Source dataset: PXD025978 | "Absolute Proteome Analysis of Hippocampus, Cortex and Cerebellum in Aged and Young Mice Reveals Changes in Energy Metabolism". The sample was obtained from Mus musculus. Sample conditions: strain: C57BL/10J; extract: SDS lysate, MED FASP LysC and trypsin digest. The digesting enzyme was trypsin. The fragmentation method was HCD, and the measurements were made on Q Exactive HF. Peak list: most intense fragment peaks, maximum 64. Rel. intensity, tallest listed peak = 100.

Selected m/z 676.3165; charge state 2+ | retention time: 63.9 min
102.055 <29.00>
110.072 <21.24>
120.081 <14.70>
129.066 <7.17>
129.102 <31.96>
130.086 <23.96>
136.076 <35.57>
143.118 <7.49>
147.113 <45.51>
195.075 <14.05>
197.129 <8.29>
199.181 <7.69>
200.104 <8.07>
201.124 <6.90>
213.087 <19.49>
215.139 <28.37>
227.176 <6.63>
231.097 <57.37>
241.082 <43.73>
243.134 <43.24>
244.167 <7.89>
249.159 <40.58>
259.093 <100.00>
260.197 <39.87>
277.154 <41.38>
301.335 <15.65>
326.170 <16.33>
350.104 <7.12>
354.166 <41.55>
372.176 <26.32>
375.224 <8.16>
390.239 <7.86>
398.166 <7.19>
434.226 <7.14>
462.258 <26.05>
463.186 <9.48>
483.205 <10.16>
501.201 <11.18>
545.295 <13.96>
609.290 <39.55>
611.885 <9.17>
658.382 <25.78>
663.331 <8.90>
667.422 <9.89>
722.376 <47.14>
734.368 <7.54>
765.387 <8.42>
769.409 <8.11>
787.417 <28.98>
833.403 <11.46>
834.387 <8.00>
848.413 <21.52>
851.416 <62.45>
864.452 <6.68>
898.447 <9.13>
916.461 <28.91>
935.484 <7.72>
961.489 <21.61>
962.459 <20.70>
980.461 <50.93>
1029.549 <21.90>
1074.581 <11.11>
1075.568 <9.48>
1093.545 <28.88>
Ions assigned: 102.055: a1, 129.102: y1-H2O, 130.086: y1-NH3, 147.113: y1, 215.139: internal EL-CO, 231.097: a2, 241.082: b2-H2O, 243.134: internal EL, 259.093: b2, 260.197: y2, 350.104: internal M[Oxidation]SD, 354.166: b3-H2O, 372.176: b3, 375.224: y3, 462.258: y4, 463.186: internal LM[Oxidation]SD, 483.205: b4-H2O, 545.295: y5-CH4SO, 609.290: y5, 658.382: y6-CH4SO, 722.376: y6, 787.417: y7-CH4SO, 833.403: y7-H2O, 834.387: y7-NH3, 851.416: y7, 916.461: y8-CH4SO, 962.459: y8-H2O, 980.461: y8, 1029.549: y9-CH4SO, 1093.545: y9
Leading candidate: EELEELM[Oxidation]SDIK
Confidence: 99%
Next best: none found
Modified residues: oxidation on M7
Elemental formula: C56H94N12O24S
Calculated monoisotopic mass: 1350.6225 Da
Explained intensity: 68%
Bonds covered: 9 of 10
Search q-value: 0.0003
Source protein: Syntaxin-1A (Stx1a, O35526)
Protein positions: 73-83
Species: Mus musculus
Observed mass: 1350.618 Da
Residues whose order the peaks leave open: none
Probable second peptide in the scan: YLILNATQAESK (2+), giving 277.154: b2, 390.239: b3, 434.226: y4, 663.331: y6, 734.368: y7, 848.413: y8, 961.489: y9, 1074.581: y10